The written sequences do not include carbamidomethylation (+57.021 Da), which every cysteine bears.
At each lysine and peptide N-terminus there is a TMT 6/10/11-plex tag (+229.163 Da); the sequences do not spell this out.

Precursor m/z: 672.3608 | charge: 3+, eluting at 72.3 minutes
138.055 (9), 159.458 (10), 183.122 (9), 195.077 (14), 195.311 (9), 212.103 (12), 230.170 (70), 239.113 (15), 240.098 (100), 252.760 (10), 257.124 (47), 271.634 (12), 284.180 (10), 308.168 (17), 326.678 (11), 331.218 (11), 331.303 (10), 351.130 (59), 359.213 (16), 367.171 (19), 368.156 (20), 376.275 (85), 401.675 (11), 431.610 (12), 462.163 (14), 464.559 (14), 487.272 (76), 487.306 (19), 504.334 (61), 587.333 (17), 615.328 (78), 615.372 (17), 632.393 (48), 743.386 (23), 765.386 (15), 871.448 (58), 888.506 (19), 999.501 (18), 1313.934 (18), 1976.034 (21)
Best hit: EQQQQQQQQQQK
Chance of being right: 0.99
Mass error: +0.4 ppm
Intensity explained: 59%
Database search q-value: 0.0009
Neutral mass: 2014.061 Da
Ions assigned: {"230.170": "tag ion", "257.124": "internal QQ", "331.218": "a1", "359.213": "b1", "376.275": "y1", "487.272": "b2", "487.306": "y2-NH3", "504.334": "y2", "587.333": "a3", "615.328": "b3", "615.372": "y3-NH3", "632.393": "y3", "743.386": "b4", "871.448": "b5", "888.506": "y5", "999.501": "b6"}

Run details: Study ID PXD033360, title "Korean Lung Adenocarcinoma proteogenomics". The biological source of the sample is Homo sapiens. Sample details: material: lung tissue; clinical group: never-smoker lung adenocarcinoma without EGFR or ALK alteration; extract: tryptic peptides, high-pH reversed-phase fraction, global proteome; fraction: 18. Protease used: trypsin. Which instrument and fragmentation? Q Exactive and HCD.